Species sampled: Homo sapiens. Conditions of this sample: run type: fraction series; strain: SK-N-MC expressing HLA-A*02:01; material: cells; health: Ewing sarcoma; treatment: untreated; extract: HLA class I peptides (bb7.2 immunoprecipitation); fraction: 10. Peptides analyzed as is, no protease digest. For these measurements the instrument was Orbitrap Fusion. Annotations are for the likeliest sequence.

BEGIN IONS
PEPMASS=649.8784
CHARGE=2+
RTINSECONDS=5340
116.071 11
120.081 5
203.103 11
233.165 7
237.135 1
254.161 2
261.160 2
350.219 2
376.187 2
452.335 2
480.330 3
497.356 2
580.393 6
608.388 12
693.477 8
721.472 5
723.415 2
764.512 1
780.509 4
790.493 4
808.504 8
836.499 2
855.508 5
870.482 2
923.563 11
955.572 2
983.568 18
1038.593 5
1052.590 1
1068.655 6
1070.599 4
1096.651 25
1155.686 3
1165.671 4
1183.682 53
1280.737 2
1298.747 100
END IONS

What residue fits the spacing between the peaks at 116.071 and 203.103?
Delta = 87.032; match: serine (S) (residue mass 87.032).

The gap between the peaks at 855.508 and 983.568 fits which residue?
The gap equals 128.060 and corresponds to glutamine (Q), which has a residue mass of 128.059.

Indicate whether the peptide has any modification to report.
The answer is no.

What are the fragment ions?
y(1) 116.071; y(2) 203.103; y(8) 923.563; y(9) 1038.593; b(2) 261.160; b(3) 376.187; b(7) 855.508; b(8) 983.568; b(9) 1096.651; b(10) 1183.682; y(7)-H2O 808.504; b(10)-H2O 1165.671; a(2) 233.165; a(8) 955.572; a(9) 1068.655; a(10) 1155.686; prec 1298.747; internal PR 254.161; internal PRLL 480.330; internal PRLLQ 608.388; internal PRLLQI 721.472; imm F 120.081

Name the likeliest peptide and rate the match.
FIDPRLLQISP (0.99)

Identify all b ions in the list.
b2, b3, b7, b8, b9 and b10.

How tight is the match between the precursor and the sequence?
Theoretical m/z = 649.8770, thus error = +2.2 ppm.